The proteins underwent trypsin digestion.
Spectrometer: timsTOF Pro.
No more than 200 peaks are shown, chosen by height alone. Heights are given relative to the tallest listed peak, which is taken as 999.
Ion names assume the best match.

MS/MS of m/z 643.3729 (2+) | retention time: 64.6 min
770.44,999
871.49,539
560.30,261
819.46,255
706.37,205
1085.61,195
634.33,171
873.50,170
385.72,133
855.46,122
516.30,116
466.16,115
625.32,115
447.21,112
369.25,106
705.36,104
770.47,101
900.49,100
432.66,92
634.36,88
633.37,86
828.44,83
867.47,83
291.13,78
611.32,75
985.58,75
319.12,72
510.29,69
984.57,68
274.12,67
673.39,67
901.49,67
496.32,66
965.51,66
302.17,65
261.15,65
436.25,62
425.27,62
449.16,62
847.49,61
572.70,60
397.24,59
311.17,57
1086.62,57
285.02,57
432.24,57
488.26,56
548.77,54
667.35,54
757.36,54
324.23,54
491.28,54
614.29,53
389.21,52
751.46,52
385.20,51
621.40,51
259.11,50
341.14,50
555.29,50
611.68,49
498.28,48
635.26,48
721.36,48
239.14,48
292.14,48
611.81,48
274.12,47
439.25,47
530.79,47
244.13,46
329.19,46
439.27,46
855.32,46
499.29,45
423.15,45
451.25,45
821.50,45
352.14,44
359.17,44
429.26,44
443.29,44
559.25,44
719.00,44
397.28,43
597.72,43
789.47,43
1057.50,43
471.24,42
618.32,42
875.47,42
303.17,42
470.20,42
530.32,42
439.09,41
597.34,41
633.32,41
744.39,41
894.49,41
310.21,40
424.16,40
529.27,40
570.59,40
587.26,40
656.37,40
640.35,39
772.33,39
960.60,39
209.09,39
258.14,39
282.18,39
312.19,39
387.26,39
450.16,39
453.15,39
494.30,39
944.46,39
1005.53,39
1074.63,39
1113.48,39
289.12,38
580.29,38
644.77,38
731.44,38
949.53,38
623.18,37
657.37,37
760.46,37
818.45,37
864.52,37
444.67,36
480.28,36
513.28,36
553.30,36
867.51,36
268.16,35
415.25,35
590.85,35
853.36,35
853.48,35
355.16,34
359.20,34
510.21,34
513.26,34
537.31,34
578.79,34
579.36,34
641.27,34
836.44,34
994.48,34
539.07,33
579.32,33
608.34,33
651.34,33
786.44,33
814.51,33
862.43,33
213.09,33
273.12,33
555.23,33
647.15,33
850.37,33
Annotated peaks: 261.15 [y(2)]; 447.21 [y(4)]; 560.30 [y(5)]; 673.39 [y(6)]; 770.44 [y(7)]; 385.72 [y(7)^2+]; 871.49 [y(8)]; 436.25 [y(8)^2+]; 984.57 [y(9)]; 1085.61 [y(10)]; 302.17 [b(3)]; 415.25 [b(4)]; 516.30 [b(5)]; 244.13 [y(2)-17]; 853.48 [y(8)-18]; 590.85 [y(11)-18^2+]; 397.24 [b(4)-18]; 498.28 [b(5)-18]; 821.50 [b(8)-18]; 387.26 [a(4)]; 634.36 [parent-18^2+]; 312.19 [ITP internal]; 324.23 [PLL internal]; 425.27 [ITPL internal]; 510.29 [PLLAD internal]; 985.58 [y(9) isotope]; 1086.62 [y(10) isotope]
Call: SLTITPLLADNK - confident, 99%
Monoisotopic mass: 1284.7289 Da | Precursor mass error: +1.8 ppm | Bonds covered: 8 of 11 | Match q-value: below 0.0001 | Order not shown by the fragments: S1-L2, A9-D10, N11-K12